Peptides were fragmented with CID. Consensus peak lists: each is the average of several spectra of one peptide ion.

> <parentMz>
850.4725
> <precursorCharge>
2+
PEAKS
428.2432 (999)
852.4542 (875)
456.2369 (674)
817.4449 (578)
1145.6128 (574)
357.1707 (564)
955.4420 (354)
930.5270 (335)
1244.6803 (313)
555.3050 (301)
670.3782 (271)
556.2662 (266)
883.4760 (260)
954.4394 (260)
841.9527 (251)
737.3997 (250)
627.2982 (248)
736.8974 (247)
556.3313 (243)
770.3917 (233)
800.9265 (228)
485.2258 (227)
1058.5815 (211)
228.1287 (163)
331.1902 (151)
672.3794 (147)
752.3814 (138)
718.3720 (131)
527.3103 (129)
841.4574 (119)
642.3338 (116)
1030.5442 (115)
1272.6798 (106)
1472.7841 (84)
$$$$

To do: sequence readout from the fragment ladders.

The neutral mass of the precursor (m/z 850.4725, 2+) is 1698.930 Da.

In the y series, reading runs from the C-terminus and begins at water plus a proton (19.018):
y? 331.1902: +312.1724 = a gap, left open
y? 428.2432: +97.0530 = P
y? 556.3313: +128.0881 = K
y? 670.3782: +114.0469 = N
y? 817.4449: +147.0667 = F
y? 930.5270: +113.0821 = L/I
y? 1058.5815: +128.0545 = Q
y? 1145.6128: +87.0313 = S
y? 1244.6803: +99.0675 = V
y? 1472.7841: +228.1038 = possibly D + L/I, or E + V, or M + P, or N + N
Beyond the last y ion, up to the whole peptide (MH+): 227.15 = possibly A + R, or K + V

b ions: N-terminus first, starting mass one proton (1.007):
b2 228.1287: +227.1214 = possibly A + R, or L/I + N, or Q + V
b3 357.1707: +129.0420 = E
b4 456.2369: +99.0662 = V
b5 555.3050: +99.0681 = V
b6 642.3338: +87.0288 = S
b7 770.3917: +128.0579 = Q
b8 883.4760: +113.0843 = L/I
b9 1030.5442: +147.0682 = F
b11 1272.6798: +242.1356 = possibly E + L/I, or K + N

From these steps alone: <227.1214>EVVSQLFNKP<312.1724>. L = Leu or Ile.

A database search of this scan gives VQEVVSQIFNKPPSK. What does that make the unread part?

Gap 227.1214 -> VQ (227.127)
Gap 312.1724 -> PSK (312.180)
Its calculated mass is 1698.930 Da, and the precursor gives 1698.930.

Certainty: 0.99
Annotation:
y3 331.19
y4 428.24
y5 556.33
y6 670.38
y7 817.44
y8 930.53
y9 1058.58
y10 1145.61
y11 1244.68
y12 2+ 672.38
y13 1472.78
y13 2+ 736.90
y14 2+ 800.93
b2 228.13
b3 357.17
b4 456.24
b5 555.31
b6 642.33
b7 770.39
b8 883.48
b9 1030.54
b11 1272.68
b7-H2O 752.38
a5 527.31
parent-H2O 2+ 841.46
parent-NH3 2+ 841.95
y13 2+ isotope 737.40